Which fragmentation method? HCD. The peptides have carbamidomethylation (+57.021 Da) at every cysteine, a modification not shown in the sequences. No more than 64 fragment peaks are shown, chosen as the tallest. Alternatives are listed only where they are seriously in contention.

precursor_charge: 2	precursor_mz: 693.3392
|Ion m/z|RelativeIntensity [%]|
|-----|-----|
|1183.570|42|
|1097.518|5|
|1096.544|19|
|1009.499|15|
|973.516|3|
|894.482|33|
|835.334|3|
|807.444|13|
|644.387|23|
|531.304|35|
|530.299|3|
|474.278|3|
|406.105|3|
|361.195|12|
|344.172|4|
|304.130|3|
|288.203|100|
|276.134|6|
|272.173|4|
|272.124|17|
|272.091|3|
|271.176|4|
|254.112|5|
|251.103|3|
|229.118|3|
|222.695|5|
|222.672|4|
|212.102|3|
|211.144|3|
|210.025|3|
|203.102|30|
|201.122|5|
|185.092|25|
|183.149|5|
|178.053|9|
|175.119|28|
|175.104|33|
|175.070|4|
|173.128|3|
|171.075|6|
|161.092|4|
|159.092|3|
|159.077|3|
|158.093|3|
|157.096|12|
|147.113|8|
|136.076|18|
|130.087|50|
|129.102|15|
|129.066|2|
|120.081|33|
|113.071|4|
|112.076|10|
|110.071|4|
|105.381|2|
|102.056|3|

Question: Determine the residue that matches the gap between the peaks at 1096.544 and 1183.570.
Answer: Difference 87.026, in line with serine (S) (residue mass 87.032).

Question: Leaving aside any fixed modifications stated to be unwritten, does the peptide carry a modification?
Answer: None.

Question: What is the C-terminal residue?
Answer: Residue: arginine (R).

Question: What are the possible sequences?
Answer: TTSSDSYIGLWR
Confidence: very high, 99%

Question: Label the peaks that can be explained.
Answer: 136.076 -> immonium Y | 158.093 -> y1-NH3 | 159.092 -> immonium W | 175.070 -> int SS | 175.119 -> y1 | 185.092 -> b2-H2O | 203.102 -> b2 | 251.103 -> int SY | 272.124 -> b3-H2O | 344.172 -> y2-NH3 | 361.195 -> y2 | 474.278 -> y3 | 531.304 -> y4 | 644.387 -> y5 | 807.444 -> y6 | 894.482 -> y7 | 1009.499 -> y8 | 1096.544 -> y9 | 1183.570 -> y10